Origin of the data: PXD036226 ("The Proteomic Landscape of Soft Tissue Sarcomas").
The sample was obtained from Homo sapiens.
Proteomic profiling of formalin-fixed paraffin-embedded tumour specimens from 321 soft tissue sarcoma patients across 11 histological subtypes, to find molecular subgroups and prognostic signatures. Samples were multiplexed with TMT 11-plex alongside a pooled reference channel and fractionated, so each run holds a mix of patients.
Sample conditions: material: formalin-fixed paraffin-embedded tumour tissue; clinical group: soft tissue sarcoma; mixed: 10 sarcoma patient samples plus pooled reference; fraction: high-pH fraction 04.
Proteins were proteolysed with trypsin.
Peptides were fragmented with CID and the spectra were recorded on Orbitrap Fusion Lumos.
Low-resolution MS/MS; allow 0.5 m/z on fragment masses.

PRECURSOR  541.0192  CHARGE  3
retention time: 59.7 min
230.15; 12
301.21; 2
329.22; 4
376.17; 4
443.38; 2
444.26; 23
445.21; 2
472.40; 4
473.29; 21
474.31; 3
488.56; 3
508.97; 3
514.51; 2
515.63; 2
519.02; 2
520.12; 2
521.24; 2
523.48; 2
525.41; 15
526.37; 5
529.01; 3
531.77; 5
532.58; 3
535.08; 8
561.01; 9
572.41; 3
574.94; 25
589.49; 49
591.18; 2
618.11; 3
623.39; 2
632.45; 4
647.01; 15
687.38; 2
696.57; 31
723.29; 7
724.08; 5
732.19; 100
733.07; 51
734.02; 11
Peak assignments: {"376.17": "y1+ +K(+229.16)", "473.29": "y2+ or b3+", "525.41": "y7++ or b8++", "574.94": "y8++ or b9++", "535.08": "p-H2O+++"}
Match: (+229.16)-SGVVLHRAVPK(+229.16) [65%] / (+229.16)-VEK(+229.16)AYVPK(+229.16) [15%]
More than one peptide fits the precursor and some of the fragments.
Observed mass: 1620.036 Da